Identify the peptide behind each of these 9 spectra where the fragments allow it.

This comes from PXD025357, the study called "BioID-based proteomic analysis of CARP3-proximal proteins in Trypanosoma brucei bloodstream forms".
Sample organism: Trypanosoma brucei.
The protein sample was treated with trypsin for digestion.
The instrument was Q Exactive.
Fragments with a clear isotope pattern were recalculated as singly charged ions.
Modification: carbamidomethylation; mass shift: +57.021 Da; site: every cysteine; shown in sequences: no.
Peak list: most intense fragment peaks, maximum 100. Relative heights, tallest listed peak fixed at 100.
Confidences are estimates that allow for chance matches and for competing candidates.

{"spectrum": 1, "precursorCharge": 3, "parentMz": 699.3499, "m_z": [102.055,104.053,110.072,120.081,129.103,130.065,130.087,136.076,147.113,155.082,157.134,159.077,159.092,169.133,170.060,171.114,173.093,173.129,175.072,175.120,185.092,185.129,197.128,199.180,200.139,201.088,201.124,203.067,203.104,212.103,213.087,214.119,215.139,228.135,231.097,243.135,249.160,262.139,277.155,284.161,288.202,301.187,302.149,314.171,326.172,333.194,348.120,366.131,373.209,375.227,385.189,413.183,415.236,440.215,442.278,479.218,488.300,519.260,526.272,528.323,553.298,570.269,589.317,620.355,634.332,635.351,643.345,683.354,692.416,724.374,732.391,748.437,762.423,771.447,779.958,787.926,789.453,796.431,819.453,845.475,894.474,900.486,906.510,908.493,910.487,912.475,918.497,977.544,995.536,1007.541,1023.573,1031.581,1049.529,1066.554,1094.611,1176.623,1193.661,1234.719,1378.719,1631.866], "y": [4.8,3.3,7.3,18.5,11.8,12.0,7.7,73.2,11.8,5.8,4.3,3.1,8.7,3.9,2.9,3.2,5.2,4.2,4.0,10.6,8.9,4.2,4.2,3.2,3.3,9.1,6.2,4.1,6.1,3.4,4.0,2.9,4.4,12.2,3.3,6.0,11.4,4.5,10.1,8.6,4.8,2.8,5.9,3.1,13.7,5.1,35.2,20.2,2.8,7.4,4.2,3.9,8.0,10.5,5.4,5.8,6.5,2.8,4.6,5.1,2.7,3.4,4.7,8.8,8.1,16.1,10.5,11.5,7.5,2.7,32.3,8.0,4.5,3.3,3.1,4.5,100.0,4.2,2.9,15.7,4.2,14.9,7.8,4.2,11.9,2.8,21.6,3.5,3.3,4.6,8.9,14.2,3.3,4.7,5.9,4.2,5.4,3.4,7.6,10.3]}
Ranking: {"ATEGNSSSTVGGAASALFAEIR": "90%"}
Species: Trypanosoma brucei
Labelled peaks:
imm. F 120.081
y(5)+ 635.351
y(1)+ 175.120
y(6)+ 748.437
y(8)+ 906.510
b(2)-H2O+ 155.082
b(2)+ 173.093
imm. E 102.055
y(2)+ 288.202
y(9)+ 977.544
y(11)++ 553.298

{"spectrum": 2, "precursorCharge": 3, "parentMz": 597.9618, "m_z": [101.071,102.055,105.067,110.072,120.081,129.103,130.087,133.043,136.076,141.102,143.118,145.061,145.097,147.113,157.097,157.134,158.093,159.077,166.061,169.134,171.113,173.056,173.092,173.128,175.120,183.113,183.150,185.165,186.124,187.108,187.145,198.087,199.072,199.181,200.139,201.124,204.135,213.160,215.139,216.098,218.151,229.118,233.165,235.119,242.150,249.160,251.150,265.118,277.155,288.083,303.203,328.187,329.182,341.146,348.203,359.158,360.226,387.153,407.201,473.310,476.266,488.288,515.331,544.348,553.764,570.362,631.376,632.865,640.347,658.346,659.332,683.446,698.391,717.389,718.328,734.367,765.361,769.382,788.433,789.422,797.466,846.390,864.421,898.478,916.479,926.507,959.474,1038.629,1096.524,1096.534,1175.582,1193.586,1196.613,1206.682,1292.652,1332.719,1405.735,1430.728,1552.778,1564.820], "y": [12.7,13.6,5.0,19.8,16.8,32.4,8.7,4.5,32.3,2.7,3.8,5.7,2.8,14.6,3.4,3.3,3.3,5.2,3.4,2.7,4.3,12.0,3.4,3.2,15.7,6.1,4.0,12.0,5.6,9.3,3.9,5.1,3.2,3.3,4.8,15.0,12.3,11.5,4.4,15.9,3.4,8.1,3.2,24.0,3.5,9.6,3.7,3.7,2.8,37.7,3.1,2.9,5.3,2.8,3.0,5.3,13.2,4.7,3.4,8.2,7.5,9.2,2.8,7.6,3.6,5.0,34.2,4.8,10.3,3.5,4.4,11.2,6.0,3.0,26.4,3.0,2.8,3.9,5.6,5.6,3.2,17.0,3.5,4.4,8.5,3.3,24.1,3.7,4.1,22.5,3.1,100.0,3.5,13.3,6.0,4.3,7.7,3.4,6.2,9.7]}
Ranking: {"DGDVLVPHLQPCQASR": "90%"}
Species: Trypanosoma brucei
Labelled peaks:
y(10)+ 1193.586
b(3)+ 288.083
y(6)+ 718.328
y(8)+ 959.474
y(9)+ 1096.534
imm. H 110.072
y(7)+ 846.390
y(1)+ 175.120
imm. Q 101.071
b(2)+ 173.056
y(12)+ 1405.735
PHLQ internal 476.266
y(11)+ 1292.652
a(2)+ 145.061
a(4)+ 359.158
b(4)+ 387.153
imm. C(cam) 133.043
y(1)-NH3+ 158.093
y(10)-H2O+ 1175.582
PHL internal 348.203
DVL internal 328.187

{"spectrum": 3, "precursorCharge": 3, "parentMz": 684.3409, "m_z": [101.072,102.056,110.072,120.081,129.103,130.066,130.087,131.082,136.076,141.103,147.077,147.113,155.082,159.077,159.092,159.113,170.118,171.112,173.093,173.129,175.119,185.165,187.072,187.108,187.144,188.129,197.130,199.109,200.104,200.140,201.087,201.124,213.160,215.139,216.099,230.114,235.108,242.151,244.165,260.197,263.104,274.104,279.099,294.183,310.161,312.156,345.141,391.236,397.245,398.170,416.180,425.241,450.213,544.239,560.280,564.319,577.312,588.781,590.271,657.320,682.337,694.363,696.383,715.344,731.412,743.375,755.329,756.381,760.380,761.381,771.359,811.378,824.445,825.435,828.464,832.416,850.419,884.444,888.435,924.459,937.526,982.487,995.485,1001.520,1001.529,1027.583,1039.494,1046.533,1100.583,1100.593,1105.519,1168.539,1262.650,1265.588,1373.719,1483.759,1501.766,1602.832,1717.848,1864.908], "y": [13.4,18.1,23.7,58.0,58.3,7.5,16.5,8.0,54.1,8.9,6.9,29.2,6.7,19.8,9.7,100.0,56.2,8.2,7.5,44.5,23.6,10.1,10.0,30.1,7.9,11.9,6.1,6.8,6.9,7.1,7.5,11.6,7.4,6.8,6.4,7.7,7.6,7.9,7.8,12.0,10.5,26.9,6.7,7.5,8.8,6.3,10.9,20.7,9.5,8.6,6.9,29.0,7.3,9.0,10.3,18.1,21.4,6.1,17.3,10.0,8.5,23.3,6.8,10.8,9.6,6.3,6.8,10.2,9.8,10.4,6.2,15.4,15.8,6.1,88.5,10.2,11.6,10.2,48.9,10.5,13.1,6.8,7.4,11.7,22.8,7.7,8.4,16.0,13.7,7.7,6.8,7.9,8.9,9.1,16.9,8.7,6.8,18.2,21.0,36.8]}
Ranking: {"SVFDTQSSGDAKPPAATPFK": "99%"}
Species: Trypanosoma brucei
Labelled peaks:
a(2)+ 159.113
y(8)+ 828.464
y(1)-H2O+ 129.103
imm. F 120.081
y(18)+ 1864.908
b(2)+ 187.108
y(1)+ 147.113
y(17)+ 1717.848
y(3)+ 391.236
y(16)+ 1602.832
y(14)+ 1373.719
y(1)-NH3+ 130.087
imm. Q 101.072
y(17)-H2O++ 850.419
DTQ internal 345.141
y(18)-NH3++ 924.459
y(7)+ 731.412
y(15)-H2O+ 1483.759
y(10)+ 1027.583
y(2)+ 294.183
y(19)++ 982.487
y(15)+ 1501.766
b(16)-H2O++ 771.359

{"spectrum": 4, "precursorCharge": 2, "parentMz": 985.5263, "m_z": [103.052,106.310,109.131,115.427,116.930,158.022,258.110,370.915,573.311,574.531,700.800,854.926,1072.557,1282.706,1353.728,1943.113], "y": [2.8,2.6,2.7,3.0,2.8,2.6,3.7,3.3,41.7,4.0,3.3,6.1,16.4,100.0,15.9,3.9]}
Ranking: {"TSSLEVAPLPMTAVPPFGR": "60%"}
Labelled peaks:
y(12)+ 1282.706
y(5)+ 573.311
y(10)+ 1072.557
y(13)+ 1353.728
b(3)-H2O+ 258.110

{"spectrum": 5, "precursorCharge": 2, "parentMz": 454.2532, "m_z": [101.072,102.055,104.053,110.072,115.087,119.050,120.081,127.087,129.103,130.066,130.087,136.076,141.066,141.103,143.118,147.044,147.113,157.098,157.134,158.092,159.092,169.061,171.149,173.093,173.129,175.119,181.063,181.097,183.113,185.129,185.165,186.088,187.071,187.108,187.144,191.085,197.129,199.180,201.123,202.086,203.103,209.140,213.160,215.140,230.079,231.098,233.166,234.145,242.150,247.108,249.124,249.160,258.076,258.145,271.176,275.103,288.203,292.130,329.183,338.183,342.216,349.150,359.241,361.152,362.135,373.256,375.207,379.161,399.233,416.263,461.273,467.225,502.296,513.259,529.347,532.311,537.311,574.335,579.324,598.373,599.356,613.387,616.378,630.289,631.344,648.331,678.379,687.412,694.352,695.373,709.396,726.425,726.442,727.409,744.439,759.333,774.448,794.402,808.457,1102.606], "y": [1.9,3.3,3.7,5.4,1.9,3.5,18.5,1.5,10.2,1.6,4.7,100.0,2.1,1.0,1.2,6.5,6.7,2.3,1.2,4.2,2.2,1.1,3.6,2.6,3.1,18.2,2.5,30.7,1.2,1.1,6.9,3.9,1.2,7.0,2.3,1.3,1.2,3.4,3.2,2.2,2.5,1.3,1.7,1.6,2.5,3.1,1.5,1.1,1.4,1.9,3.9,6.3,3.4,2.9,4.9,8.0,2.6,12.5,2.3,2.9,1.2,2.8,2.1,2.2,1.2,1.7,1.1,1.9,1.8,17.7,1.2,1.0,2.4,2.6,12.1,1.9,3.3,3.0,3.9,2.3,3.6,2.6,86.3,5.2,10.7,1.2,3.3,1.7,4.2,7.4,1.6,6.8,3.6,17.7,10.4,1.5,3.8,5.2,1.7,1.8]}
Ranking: {"YQSLGALR": "99%"}
Species: Trypanosoma brucei
Labelled peaks:
imm. Y 136.076
y(6)+ 616.378
y(1)+ 175.119
y(4)+ 416.263
y(7)-NH3+ 727.409
b(2)+ 292.130
y(5)+ 529.347
y(7)+ 744.439
b(2)-NH3+ 275.103
y(7)-H2O+ 726.425
y(2)-NH3+ 271.176
y(1)-NH3+ 158.092
y(6)-NH3+ 599.356
SL internal 201.123
SL-CO internal 173.129
SLG internal 258.145
y(2)+ 288.203
y(6)-H2O+ 598.373
QSL internal 329.183
b(3)-H2O+ 361.152
y(3)+ 359.241
b(3)+ 379.161
imm. Q 101.072
y(4)-NH3+ 399.233
LGA internal 242.150
y(3)-NH3+ 342.216
b(3)-NH3+ 362.135
SL-H2O internal 183.113
AL-CO internal 157.134
AL internal 185.129

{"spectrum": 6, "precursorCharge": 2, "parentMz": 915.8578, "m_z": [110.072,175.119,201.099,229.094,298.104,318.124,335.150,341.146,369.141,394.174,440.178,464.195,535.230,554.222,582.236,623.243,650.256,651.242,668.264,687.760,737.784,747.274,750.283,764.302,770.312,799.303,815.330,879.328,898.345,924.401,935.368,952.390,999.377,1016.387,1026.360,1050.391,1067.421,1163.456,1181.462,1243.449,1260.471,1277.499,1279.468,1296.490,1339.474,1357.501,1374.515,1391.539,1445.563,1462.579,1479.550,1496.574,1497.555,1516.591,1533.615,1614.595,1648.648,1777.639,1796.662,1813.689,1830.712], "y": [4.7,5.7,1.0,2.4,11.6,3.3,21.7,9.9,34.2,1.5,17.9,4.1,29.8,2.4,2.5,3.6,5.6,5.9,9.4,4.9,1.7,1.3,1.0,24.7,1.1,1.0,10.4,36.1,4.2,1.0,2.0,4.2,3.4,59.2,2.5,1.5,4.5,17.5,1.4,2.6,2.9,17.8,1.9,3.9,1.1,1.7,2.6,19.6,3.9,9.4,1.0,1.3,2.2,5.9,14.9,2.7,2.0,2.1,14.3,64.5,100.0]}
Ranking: {"(pyro)-QADAANNFHDNDAECR": "99%"}
Species: Trypanosoma brucei
Labelled peaks:
precursor+ 1830.712
y(8)+ 1016.387
y(7)+ 879.328
b(4)+ 369.141
y(4)+ 535.230
y(6)+ 764.302
y(2)+ 335.150
y(11)+ 1391.539
b(5)+ 440.178
y(10)+ 1277.499
y(9)+ 1163.456
y(13)+ 1533.615
b(3)+ 298.104
b(8)+ 815.330
a(4)+ 341.146
y(12)+ 1462.579
b(7)+ 668.264
b(7)-NH3+ 651.242
y(13)-NH3+ 1516.591
y(1)+ 175.119
y(5)+ 650.256
y(11)-NH3++ 687.760
imm. H 110.072
b(10)+ 1067.421
b(9)+ 952.390
y(3)+ 464.195
b(12)+ 1296.490
y(12)-NH3+ 1445.563
y(2)-NH3+ 318.124
y(10)-NH3+ 1260.471
y(11)-NH3+ 1374.515
y(9)++ 582.236
b(6)+ 554.222
NN internal 229.094
y(14)+ 1648.648
b(9)-NH3+ 935.368
b(12)-NH3+ 1279.468
b(10)-NH3+ 1050.391
b(11)+ 1181.462
y(6)-NH3+ 747.274
b(14)+ 1496.574
a(9)+ 924.401
NN-CO internal 201.099
b(14)-NH3+ 1479.550

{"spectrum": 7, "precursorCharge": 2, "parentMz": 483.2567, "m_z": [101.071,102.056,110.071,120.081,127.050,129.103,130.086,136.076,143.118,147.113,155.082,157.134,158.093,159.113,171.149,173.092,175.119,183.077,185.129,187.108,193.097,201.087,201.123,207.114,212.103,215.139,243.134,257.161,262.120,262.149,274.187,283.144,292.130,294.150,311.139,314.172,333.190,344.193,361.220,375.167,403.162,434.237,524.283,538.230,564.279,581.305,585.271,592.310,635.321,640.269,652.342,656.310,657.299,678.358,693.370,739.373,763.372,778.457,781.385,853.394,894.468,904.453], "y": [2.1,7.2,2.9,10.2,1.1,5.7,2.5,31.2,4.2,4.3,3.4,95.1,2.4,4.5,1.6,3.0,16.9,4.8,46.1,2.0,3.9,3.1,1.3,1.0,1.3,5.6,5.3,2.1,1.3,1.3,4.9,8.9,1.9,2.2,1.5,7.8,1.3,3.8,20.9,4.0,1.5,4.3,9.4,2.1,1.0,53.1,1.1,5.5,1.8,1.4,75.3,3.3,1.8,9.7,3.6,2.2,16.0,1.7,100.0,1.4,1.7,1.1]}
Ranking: {"ALEAGYSVR": "99%"}
Species: Trypanosoma brucei
Labelled peaks:
y(7)+ 781.385
a(2)+ 157.134
y(6)+ 652.342
y(5)+ 581.305
b(2)+ 185.129
imm. Y 136.076
y(3)+ 361.220
y(1)+ 175.119
y(7)-H2O+ 763.372
y(4)+ 524.283
b(3)+ 314.172
imm. E 102.056
LE-CO internal 215.139
LE internal 243.134
y(2)+ 274.187
EA-H2O internal 183.077
SV-CO internal 159.113
y(3)-NH3+ 344.193
EA internal 201.087
EA-CO internal 173.092
y(1)-NH3+ 158.093
y(2)-NH3+ 257.161
SV internal 187.108
AGY internal 292.130
y(6)-NH3+ 635.321
y(8)+ 894.468
y(5)-NH3+ 564.279

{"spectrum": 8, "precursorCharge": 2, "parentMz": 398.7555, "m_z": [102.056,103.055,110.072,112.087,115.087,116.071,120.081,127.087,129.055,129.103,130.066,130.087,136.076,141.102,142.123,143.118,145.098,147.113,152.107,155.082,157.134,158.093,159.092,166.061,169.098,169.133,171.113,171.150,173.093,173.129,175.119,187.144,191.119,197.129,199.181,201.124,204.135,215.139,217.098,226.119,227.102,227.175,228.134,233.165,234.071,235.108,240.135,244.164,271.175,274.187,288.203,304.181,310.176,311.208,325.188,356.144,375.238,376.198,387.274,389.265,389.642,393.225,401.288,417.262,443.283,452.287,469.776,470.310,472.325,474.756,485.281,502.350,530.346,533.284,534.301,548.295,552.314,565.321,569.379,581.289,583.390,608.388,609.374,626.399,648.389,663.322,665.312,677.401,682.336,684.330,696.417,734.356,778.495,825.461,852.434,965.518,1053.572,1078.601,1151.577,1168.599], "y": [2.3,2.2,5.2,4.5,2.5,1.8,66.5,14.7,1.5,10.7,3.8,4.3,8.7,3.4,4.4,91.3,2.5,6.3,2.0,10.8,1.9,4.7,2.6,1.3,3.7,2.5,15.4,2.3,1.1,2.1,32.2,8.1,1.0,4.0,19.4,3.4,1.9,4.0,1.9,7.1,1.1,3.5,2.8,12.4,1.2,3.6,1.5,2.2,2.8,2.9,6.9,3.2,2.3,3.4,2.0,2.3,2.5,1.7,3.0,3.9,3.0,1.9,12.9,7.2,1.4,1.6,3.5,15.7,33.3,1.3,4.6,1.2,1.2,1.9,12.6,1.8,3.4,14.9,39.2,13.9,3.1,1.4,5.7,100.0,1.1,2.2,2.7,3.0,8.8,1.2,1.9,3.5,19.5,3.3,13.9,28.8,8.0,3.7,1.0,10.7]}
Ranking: {"GIGPALLR": "99%"}
Species: Trypanosoma brucei
Labelled peaks:
y(6)+ 626.399
a(2)+ 143.118
y(5)+ 569.379
y(4)+ 472.325
y(1)+ 175.119
LL-CO internal 199.181
b(2)+ 171.113
GP-CO internal 127.087
y(3)+ 401.288
GP internal 155.082
GPA internal 226.119
y(2)+ 288.203
y(6)-NH3+ 609.374
y(1)-NH3+ 158.093
imm. R-NH3 112.087
PA internal 169.098
LL internal 227.175
PA-CO internal 141.102
y(2)-NH3+ 271.175
b(3)+ 228.134
b(4)+ 325.188

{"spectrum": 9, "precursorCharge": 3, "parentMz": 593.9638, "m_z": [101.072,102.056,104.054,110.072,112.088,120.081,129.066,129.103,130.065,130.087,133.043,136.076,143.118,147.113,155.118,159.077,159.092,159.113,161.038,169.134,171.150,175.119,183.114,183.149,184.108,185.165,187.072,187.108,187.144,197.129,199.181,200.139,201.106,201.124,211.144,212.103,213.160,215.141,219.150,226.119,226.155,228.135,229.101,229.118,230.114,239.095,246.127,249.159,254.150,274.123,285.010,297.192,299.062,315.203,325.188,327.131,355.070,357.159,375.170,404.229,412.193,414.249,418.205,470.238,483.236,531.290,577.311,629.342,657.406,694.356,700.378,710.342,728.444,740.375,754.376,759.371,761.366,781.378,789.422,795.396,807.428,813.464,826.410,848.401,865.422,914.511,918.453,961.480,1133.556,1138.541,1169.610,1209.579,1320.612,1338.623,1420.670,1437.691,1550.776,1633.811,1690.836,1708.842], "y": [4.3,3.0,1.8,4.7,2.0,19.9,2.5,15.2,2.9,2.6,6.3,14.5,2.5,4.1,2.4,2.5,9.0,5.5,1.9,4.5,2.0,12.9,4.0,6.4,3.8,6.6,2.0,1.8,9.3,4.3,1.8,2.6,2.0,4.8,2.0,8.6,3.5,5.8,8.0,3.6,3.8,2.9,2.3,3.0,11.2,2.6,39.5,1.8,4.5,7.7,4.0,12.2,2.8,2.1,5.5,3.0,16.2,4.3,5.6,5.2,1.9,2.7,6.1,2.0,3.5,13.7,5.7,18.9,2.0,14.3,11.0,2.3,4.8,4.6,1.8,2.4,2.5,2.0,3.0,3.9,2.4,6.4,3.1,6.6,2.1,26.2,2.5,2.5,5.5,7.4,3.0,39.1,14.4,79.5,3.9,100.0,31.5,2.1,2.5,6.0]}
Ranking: {"AGTLVEACISGFENRR": "99%"}
Species: Trypanosoma brucei
Labelled peaks:
y(12)+ 1437.691
y(11)+ 1338.623
CI-CO internal 246.127
y(10)+ 1209.579
y(13)+ 1550.776
imm. F 120.081
y(11)-H2O+ 1320.612
y(1)+ 175.119
b(3)+ 230.114
TL-CO internal 187.144
b(3)-H2O+ 212.103
CI internal 274.123
y(9)+ 1138.541
y(7)-NH3+ 848.401
LV-CO internal 185.165
imm. C(cam) 133.043
y(15)+ 1708.842
TL internal 215.141
b(4)-H2O+ 325.188
IS internal 201.124
a(2)+ 101.072
TL-H2O internal 197.129
IS-H2O internal 183.114
y(12)-NH3+ 1420.670
LV internal 213.160
y(14)++ 826.410
imm. E 102.056
VE internal 229.118
y(15)-H2O+ 1690.836
y(8)-NH3+ 961.480
GT internal 159.077
b(2)+ 129.066
y(6)-NH3+ 761.366
y(12)-H2O++ 710.342
y(14)-H2O+ 1633.811
y(7)+ 865.422
imm. R-NH3 112.088